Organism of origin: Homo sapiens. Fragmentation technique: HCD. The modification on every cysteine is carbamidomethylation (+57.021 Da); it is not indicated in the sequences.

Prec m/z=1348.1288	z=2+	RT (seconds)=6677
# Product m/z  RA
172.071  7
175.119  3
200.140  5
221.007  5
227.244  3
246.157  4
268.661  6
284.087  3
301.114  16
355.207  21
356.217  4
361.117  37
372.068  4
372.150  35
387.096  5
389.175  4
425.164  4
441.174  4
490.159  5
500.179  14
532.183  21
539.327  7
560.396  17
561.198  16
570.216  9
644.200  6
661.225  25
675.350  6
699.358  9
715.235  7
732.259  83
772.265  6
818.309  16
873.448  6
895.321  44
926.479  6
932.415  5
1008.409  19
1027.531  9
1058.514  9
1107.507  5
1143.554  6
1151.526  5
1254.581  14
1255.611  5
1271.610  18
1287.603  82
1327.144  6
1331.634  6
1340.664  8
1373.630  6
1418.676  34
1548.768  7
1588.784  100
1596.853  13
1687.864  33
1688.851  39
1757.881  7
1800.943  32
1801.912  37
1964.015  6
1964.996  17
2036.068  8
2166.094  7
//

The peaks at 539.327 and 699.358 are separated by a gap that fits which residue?
The residue mass of cysteine (C) with carbamidomethylation is 160.031, which matches the gap of 160.031.

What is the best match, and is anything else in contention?
(+43.01)-QEACEAYLVGLFEDTNLCAIHAK
Probability correct: 99%

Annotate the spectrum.
  172.071 b1
  200.140 y2-H2O
  284.087 b2-NH3
  301.114 b2
  355.207 y3
  361.117 int. EAC
  372.150 b3
  490.159 int. EACE
  532.183 b4
  539.327 y5
  644.200 b5-NH3
  661.225 b5
  699.358 y6
  715.235 b6-NH3
  732.259 b6
  895.321 b7
  926.479 y8
  1008.409 b8
  1027.531 y9
  1254.581 y11-NH3
  1271.610 y11
  1418.676 y12
  1588.784 y14
  1687.864 y15
  1800.943 y16
  1964.015 y17